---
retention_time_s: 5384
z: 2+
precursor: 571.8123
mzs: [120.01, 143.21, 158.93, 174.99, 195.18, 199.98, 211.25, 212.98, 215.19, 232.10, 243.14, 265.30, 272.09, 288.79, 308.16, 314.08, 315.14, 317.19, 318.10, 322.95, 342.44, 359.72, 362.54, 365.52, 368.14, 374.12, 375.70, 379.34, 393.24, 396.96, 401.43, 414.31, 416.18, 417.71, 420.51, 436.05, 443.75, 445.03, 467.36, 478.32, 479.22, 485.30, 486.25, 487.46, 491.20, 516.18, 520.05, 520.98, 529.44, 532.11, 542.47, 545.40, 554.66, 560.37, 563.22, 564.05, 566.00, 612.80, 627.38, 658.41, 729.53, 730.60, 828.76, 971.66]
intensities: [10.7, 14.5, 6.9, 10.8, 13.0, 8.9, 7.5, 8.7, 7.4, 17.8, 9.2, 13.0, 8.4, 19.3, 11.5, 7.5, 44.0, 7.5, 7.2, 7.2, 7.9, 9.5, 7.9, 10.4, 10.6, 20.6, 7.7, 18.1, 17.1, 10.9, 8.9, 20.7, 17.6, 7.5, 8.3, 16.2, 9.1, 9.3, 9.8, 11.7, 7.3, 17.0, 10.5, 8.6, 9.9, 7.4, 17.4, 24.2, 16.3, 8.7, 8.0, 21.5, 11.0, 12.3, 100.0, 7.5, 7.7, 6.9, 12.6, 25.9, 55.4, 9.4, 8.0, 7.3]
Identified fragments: 174.99: y1 | 232.10: y2 | 416.18: y4 | 545.40: y5 | 658.41: y6 | 729.53: y7 | 365.52: y7 2+ | 828.76: y8 | 199.98: b2 | 315.14: b3 | 414.31: b4 | 485.30: b5 | 215.19: y2-NH3 | 467.36: b5-H2O | 563.22: prec-H2O 2+ | 730.60: y7 iso1
Rank 1: [+43.0058]-GVDVAIEALGR
Estimated confidence: high
Next best: nothing close
Modifications: carbamylation on the N-terminus
Chemical formula: C48H83N15O17
Matched intensity: 43%
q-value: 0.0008
Measured neutral mass: 1141.610 Da
Residues whose order the peaks leave open: G1-V2, A8-L9

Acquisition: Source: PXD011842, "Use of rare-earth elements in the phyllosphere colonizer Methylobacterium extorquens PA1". The analysed material came from Methylorubrum extorquens PA1. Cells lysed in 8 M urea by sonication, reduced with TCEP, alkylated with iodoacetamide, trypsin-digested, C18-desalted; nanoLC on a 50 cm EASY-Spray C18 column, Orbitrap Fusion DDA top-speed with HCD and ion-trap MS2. Cleavage enzyme: trypsin. The peptide ions were fragmented by HCD; the mass spectrometer was Orbitrap Fusion. Fragment tolerance: 0.5 m/z.